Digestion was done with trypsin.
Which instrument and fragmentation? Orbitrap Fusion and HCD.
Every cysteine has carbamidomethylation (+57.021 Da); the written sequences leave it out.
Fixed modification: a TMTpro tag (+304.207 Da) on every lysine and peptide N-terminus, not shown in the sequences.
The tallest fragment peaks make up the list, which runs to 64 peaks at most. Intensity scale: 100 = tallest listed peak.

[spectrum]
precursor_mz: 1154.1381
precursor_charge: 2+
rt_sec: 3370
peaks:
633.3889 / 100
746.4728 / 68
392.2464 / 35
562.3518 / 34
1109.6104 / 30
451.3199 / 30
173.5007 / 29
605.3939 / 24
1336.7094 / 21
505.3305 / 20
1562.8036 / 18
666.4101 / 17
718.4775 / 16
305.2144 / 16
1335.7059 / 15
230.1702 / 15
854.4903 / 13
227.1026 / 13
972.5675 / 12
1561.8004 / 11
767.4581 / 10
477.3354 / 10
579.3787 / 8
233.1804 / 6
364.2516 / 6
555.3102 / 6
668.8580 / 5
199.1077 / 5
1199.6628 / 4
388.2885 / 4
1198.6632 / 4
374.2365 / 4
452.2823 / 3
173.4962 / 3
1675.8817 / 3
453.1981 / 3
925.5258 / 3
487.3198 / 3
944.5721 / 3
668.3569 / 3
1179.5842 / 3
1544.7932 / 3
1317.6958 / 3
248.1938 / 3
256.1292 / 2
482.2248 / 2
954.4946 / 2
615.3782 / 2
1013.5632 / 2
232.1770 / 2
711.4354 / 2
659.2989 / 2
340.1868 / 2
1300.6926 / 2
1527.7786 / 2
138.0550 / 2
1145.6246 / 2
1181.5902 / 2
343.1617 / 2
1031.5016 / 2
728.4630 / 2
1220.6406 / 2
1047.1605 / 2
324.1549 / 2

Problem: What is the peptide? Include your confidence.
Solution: SIGALPEPEPSASTSQK
Reliability: 99%

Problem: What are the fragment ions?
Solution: int(PE-CO) 199.1077, int(PE) 227.1026, int(PSA) 256.1292, whole tag 305.2144, int(PEP) 324.1549, int(LPE) 340.1868, int(PSAS) 343.1617, a1 364.2516, b1 392.2464, y1 451.3199, int(PEPE) 453.1981, a2 477.3354, int(PEPSA) 482.2248, b2-H2O 487.3198, b2 505.3305, y8^2 555.3102, b3 562.3518, y2 579.3787, a4 605.3939, b4-H2O 615.3782, b4 633.3889, y3 666.4101, y10^2 668.3569, y10^2 13C 668.8580, a5 718.4775, b5-H2O 728.4630, b5 746.4728, y4 767.4581, y5 854.4903, y6 925.5258, a7 944.5721, b7 972.5675, y8 1109.6104, precursor-NH3^2 1145.6246, b9 1198.6632, b9 13C 1199.6628, y9-H2O 1220.6406, y10-H2O 1317.6958, y10 1335.7059, y10 13C 1336.7094, y12 1561.8004, y12 13C 1562.8036

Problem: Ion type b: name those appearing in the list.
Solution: b1, b2, b3, b4, b5, b7 and b9.